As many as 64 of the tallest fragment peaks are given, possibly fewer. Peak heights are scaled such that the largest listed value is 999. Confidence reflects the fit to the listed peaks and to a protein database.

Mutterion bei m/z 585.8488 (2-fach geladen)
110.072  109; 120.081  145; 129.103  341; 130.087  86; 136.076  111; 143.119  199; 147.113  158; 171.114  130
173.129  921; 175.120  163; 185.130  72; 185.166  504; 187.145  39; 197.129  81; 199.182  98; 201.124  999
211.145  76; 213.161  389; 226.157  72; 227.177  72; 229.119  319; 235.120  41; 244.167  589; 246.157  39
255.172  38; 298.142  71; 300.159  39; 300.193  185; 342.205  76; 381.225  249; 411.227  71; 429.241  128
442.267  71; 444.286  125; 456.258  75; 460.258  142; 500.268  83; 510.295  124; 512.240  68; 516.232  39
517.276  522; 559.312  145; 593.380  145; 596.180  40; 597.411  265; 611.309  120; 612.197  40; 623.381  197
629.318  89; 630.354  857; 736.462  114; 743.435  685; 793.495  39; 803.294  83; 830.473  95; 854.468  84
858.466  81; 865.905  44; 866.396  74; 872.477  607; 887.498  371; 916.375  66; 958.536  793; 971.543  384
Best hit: VLAGSLLGPTSR
Confidence: near certain, 99%
Alternatives: none
Precursor error: +5.3 ppm
Peaks accounted for: 175.120 -> y1; 460.258 -> y4; 517.276 -> y5; 630.354 -> y6; 830.473 -> y8; 887.498 -> y9; 958.536 -> y10; 213.161 -> b2; 185.166 -> a2

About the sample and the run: Species of origin: Homo sapiens. Peptides were fragmented with HCD.